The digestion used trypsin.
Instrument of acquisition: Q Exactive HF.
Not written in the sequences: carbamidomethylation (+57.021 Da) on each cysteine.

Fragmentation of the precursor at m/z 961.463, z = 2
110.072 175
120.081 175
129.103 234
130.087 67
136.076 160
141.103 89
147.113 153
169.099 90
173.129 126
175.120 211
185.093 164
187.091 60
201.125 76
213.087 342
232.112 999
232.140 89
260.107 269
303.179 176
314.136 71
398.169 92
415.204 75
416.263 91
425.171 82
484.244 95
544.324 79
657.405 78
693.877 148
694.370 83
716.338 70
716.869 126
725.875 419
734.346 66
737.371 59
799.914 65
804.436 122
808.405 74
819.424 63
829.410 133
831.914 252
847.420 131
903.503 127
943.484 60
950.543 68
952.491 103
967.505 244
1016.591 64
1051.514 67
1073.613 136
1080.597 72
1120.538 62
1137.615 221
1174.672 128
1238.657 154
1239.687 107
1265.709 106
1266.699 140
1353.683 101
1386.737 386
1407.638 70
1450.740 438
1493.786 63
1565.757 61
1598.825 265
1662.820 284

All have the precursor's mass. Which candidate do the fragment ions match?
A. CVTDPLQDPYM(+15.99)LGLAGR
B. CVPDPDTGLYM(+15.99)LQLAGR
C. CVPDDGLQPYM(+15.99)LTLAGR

Best fit: B

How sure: 0.99
Peak annotations:
y1 175.120
y2 232.140
y3 303.179
y4 416.263
y5 544.324
y6 657.405
y7 804.436
y8 967.505
y9 1080.597
y10 1137.615
y11 1238.657
y12 1353.683
y13 1450.740
y13++ 725.875
y14 1565.757
y15 1662.820
y15++ 831.914
b2 260.107
y8-CH4SO 903.503
y9-CH4SO 1016.591
y10-CH4SO 1073.613
y13-CH4SO 1386.737
y13-CH4SO++ 693.877
y13-H2O++ 716.869
y15-CH4SO 1598.825
y15-CH4SO++ 799.914
a2 232.112
internal PD-CO 185.093
internal PD 213.087
internal PDT 314.136
internal PDPD 425.171
internal PDTGL 484.244
immonium Y 136.076